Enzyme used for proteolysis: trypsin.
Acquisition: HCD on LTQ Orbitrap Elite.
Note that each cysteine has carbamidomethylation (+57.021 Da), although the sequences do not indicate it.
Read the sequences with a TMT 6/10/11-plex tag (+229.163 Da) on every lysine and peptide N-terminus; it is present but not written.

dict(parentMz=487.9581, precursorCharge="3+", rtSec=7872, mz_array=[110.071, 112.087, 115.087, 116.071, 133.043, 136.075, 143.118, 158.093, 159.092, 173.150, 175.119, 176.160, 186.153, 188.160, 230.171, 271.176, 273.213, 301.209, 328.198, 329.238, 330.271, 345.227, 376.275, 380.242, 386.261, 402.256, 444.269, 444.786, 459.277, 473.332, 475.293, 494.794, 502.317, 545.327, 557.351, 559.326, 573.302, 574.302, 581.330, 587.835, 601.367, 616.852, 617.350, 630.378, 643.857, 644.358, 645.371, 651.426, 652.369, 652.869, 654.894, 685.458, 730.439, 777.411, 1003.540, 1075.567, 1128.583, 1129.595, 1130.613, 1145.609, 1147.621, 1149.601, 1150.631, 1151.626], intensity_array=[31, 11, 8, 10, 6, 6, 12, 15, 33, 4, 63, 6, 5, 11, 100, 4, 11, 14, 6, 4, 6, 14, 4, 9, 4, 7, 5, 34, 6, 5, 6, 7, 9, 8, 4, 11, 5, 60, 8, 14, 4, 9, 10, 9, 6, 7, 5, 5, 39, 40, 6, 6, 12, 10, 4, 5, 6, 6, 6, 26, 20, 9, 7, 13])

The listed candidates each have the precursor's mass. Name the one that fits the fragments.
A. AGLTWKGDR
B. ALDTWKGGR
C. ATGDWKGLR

Best fit: C
Matches (b and y ions) = 3 for A, 4 for B and 10 for C.

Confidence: 0.99
Peak identities:
imm. R-NH3 112.087
y1-NH3 158.093
imm. W 159.092
y1 175.119
tag ion 230.171
y2-NH3 271.176
a1 273.213
b1 301.209
y3-NH3 328.198
y3 345.227
b2 402.256
y5²⁺ 444.786
b3 459.277
b6²⁺ 559.326
b4 574.302
y8²⁺ 581.330
b7²⁺ 587.835
int WKG 601.367
y4-NH3 685.458